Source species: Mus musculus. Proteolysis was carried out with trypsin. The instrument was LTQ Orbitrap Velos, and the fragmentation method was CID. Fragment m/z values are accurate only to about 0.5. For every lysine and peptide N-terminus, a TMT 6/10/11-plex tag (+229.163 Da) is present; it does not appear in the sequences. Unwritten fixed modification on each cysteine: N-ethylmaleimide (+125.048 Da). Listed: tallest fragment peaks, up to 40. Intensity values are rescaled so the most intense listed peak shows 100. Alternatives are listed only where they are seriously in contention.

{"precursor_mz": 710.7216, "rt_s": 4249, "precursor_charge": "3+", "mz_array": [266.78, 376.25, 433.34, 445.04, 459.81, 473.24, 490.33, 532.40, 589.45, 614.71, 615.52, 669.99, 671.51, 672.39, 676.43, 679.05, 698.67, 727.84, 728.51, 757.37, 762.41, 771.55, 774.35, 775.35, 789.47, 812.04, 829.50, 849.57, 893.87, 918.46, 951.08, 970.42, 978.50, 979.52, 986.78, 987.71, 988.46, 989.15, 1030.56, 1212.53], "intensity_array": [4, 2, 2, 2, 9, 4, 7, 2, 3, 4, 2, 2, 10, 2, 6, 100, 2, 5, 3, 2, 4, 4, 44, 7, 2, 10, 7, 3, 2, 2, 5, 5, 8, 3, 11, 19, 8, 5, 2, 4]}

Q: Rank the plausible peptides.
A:
1. NEWDPVIEWAEKR, 0.99

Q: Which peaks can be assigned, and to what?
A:
mz,ion
679.05,y9++
774.35,b4
459.81,y5++
978.50,b12++
775.35,b4 iso1
829.50,y11++
970.42,b6
266.78,y2++
473.24,b2
1212.53,b8
893.87,y12++
669.99,y9-H2O++
918.46,y5
1030.56,y6-NH3
532.40,y2

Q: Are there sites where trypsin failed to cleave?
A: 1: after K12.

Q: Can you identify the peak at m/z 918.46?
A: The peak at m/z 918.46 comes from y5, that is, the last 5 residues (WAEKR), charge 1+.